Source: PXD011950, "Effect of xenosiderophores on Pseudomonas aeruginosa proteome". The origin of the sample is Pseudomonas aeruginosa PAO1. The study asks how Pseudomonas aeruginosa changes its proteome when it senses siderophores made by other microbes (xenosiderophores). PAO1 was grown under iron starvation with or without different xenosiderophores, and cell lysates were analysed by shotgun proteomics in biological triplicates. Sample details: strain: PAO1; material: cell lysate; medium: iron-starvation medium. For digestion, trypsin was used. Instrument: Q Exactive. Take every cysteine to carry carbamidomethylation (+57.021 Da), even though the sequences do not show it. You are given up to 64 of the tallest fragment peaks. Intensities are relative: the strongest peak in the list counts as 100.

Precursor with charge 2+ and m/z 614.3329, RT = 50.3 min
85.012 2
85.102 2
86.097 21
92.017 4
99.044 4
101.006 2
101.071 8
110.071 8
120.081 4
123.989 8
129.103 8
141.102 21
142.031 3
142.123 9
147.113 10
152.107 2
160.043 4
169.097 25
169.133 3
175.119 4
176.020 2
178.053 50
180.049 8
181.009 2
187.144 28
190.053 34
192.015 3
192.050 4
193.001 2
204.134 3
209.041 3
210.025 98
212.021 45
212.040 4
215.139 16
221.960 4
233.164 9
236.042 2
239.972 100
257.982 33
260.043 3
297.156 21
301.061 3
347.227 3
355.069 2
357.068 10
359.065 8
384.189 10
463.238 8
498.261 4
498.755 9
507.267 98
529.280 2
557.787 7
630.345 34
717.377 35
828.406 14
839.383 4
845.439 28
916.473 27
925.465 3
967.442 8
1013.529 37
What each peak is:
y1 147.11
y3 347.23
y6 630.35
y7 717.38
y8 845.44
y9 916.47
y10 1013.53
y10^2 507.27
y11^2 557.79
b2 215.14
y1-H2O 129.10
y8-NH3 828.41
y10-H2O^2 498.26
y10-NH3^2 498.76
a2 187.14
internal-PAQ 297.16
internal-PAQS 384.19
immonium L/I 86.10
immonium Q 101.07
Sequence: LTPAQSPGESIK
Confidence in the match: 99%
Alternative assignments: none in contention
Modified residues: none
Elemental formula: C53H90N14O19
Calculated monoisotopic mass: 1226.6507 Da
Neutral mass: 1226.651 Da
Order not shown by the fragments: P7-E9, S10-I11